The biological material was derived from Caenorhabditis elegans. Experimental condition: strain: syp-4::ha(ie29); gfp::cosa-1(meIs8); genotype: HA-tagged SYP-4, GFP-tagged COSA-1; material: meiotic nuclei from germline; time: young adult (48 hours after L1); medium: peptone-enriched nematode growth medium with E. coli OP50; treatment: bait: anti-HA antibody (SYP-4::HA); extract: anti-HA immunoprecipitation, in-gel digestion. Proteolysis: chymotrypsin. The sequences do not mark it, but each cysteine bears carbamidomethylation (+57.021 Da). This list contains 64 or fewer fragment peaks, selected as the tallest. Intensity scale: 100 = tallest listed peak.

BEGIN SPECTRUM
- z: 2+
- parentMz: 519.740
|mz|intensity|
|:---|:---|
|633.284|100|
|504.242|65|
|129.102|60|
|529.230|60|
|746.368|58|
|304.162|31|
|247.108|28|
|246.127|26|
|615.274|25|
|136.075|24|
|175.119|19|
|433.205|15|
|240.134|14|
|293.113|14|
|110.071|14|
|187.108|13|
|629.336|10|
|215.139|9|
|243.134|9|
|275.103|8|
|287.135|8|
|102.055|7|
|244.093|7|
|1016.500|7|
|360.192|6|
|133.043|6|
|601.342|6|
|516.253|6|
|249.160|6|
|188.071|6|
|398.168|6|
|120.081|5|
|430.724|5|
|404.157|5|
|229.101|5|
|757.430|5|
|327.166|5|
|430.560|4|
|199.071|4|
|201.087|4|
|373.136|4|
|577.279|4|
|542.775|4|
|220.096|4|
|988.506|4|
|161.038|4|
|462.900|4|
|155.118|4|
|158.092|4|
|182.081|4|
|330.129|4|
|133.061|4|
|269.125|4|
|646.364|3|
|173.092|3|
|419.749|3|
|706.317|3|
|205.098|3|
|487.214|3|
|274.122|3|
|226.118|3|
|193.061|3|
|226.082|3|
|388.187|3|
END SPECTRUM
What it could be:
- EYIEAEER (99%)
Formula: C44H67N11O18
Backbone bonds with an ion: 6 of 7
Specificity: one end was not made by the enzyme
Identified fragments: a1 102.055; imm Y 136.075; y1-NH3 158.092; internal EA-CO 173.092; y1 175.119; internal EA 201.087; internal IE-CO 215.139; internal IE 243.134; b2-H2O 275.103; y2-NH3 287.135; b2 293.113; y2 304.162; internal EAE 330.129; b3-H2O 388.187; y3 433.205; y4-NH3 487.214; y4 504.242; y5-H2O 615.274; y5 633.284; y6 746.368